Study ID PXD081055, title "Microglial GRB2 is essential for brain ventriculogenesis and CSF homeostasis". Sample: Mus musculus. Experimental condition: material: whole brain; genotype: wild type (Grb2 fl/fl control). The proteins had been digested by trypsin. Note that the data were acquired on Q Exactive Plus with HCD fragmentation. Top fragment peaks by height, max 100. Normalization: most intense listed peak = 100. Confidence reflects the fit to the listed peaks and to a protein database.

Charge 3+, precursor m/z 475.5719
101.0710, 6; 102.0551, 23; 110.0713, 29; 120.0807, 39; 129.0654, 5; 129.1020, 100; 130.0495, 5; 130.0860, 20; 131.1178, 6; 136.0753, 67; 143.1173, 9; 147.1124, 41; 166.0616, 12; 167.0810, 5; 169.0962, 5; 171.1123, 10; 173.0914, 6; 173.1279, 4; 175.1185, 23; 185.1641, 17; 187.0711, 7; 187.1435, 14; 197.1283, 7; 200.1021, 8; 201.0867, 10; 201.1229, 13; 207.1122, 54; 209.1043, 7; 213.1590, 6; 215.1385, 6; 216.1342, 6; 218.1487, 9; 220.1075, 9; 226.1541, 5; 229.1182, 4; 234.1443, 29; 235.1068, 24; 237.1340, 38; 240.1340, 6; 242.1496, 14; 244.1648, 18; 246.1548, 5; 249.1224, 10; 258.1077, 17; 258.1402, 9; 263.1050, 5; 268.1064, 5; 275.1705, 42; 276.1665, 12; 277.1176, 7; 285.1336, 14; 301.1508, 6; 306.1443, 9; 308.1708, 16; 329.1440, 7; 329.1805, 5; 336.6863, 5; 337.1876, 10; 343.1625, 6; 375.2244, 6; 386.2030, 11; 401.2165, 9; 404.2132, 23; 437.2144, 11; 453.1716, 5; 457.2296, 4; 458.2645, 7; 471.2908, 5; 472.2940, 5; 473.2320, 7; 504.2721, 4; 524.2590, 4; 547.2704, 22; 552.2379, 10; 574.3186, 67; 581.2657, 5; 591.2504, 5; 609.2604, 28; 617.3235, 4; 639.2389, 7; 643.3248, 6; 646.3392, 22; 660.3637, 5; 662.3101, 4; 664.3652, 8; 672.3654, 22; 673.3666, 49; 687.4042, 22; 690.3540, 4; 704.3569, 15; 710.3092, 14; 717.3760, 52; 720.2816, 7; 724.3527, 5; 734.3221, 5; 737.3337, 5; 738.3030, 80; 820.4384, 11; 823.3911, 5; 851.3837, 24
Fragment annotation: 147.11 (y1 +K); 218.15 (y2 +A); 275.17 (y3 +G); 404.21 (y4 +E); 574.32 (y6 +VA); 687.40 (y7 +L); 237.13 (b2 +VH); 308.17 (b3 +A); 437.21 (b4 +E); 552.24 (b5 +N[+0.9840]); 609.26 (b6 +G); 738.30 (b7 +E); 851.38 (b8 +L); 129.10 (y1-H2O); 130.09 (y1-NH3); 201.12 (y2-NH3); 386.20 (y4-H2O); 591.25 (b6-H2O); 581.27 (a6); 710.31 (a7); 823.39 (a8); 258.11 (int(AEG)); 329.14 (int(AEGA)); 453.17 (int(HAEN[+0.9840])); 102.06 (Imm-E); 110.07 (Imm-H)
Proposed sequence: VHAEN[+0.9840]GELVAEGAK - secure
Mods: deamidation on N5 | Calculated monoisotopic mass: 1423.6943 Da | Precursor error: -0.3 ppm | Explained intensity: 44% | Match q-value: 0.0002 | Protein match: Dihydropyrimidinase-related protein 5 (Dpysl5, Q9EQF6) | Protein positions: 190-203 | Taxon: Mus musculus | Precursor neutral mass: 1423.694 Da | Order not shown by the fragments: V1-H2, V9-A10